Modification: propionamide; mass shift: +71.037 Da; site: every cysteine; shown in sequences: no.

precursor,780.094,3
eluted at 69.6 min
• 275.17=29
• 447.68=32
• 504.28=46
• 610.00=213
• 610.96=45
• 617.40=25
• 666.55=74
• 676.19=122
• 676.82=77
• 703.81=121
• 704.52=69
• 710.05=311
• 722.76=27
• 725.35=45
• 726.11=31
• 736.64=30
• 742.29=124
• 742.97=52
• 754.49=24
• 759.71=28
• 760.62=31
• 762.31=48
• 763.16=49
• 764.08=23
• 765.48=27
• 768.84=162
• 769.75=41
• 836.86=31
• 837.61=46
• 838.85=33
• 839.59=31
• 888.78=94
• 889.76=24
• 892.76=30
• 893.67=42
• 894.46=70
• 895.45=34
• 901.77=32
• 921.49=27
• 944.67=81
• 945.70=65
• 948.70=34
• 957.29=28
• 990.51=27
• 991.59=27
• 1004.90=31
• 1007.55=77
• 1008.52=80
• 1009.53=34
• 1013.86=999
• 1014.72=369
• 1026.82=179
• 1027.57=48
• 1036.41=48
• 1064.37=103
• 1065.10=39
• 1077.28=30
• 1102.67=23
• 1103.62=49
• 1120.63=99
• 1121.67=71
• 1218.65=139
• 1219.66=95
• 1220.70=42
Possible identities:
  NPTPQQIDILPLDIYINDKK 0.99
PTMs: none; Elemental formula: C106H172N26O33; Theoretical neutral mass: 2337.2580 Da; Explained intensity: 53%; Backbone bonds with an ion: 11 of 19; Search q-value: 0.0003; Neutral mass: 2337.260 Da; Stretches of unproven order: P4-D8, P11-L12, I14-Y15, N17-D18
Labelled peaks:
275.17: y2
504.28: y4
610.00: y10 2+
617.40: y5
676.19: y17 3+
703.81: y18-H2O 3+
710.05: y18 3+
742.29: y19 3+
893.67: y7
894.46: b8
895.45: b8 isotope
1007.55: b9
1008.52: y8
1009.53: y8 isotope
1013.86: y17 2+
1064.37: y18 2+
1120.63: b10
1218.65: y10
1219.66: y10 isotope

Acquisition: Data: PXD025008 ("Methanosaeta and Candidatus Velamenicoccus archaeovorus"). Enzymatic digestion was performed using trypsin. Tandem mass spectra were obtained on LTQ Orbitrap Velos by means of CID fragmentation. The fragment scans are low resolution (about ±0.5 m/z).